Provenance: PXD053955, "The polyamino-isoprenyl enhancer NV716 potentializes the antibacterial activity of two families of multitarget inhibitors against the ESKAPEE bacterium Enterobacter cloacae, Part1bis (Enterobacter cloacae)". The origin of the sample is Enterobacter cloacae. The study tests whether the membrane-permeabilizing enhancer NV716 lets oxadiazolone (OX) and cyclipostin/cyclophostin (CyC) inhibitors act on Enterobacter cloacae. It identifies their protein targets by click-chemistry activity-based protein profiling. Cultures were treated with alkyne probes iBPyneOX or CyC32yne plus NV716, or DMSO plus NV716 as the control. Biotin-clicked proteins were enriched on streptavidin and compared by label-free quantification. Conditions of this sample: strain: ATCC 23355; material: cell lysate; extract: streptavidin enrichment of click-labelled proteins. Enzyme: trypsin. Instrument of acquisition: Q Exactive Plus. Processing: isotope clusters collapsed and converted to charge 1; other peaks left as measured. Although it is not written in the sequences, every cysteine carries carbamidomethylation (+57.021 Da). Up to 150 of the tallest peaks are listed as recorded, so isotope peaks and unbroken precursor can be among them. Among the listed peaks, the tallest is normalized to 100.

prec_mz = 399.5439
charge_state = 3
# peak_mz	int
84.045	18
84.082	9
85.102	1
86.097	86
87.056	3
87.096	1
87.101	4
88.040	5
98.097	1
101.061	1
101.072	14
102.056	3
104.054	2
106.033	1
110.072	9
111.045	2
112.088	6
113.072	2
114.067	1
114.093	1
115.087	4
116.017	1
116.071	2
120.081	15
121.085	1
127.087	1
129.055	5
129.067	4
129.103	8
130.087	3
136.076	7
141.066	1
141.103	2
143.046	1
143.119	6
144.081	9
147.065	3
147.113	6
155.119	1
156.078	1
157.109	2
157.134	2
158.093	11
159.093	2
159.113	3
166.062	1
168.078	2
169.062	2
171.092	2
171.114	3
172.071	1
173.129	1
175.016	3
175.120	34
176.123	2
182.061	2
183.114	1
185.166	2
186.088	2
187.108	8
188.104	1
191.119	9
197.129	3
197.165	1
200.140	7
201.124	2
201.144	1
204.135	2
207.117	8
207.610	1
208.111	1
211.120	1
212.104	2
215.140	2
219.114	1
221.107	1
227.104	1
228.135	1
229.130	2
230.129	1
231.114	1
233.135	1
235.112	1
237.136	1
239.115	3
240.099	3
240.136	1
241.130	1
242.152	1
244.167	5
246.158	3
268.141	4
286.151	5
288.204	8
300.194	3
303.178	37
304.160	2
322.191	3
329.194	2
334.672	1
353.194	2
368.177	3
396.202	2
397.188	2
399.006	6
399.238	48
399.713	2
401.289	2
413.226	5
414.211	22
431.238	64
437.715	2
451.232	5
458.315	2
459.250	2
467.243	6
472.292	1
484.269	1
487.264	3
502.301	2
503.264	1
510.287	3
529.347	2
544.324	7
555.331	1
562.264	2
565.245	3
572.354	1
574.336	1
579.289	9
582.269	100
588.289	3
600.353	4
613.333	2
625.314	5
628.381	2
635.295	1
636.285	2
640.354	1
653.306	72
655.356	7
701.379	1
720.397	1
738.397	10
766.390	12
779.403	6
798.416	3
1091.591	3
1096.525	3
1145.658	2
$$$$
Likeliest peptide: RFYDALQGAR
Conf.: 0.99
Modifications: none
Formula: C53H81N17O15
Intensity explained: 63%
Residues the ladder does not order: R1-Y3
Fragment matches: 582.269 = b4 | 86.097 = immonium L/I | 653.306 = b5 | 431.238 = y4 | 303.178 = y3 | 175.120 = y1 | 414.211 = y4-NH3 | 84.045 = immonium Q-NH3 | 120.081 = immonium F | 101.072 = immonium Q | 766.390 = b6 | 158.093 = y1-NH3 | 738.397 = a6 | 144.081 = b2-NH3 2+ | 544.324 = y5 | 136.076 = immonium Y | 467.243 = b3 | 112.088 = immonium R-NH3 | 413.226 = y4-H2O | 286.151 = y3-NH3 | 88.040 = immonium D | 625.314 = a5 | 129.067 = internal GA | 87.101 = immonium L/I isotope | 565.245 = b4-NH3 | 246.158 = y2 | 157.109 = y1-H2O | 229.130 = y2-NH3 | 636.285 = b5-NH3 | 186.088 = internal QG | 176.123 = y1 isotope | 207.610 = y4-NH3 2+ | 242.152 = internal LQ | 635.295 = b5-H2O | 208.111 = y4-NH3 2+ isotope | 121.085 = immonium F isotope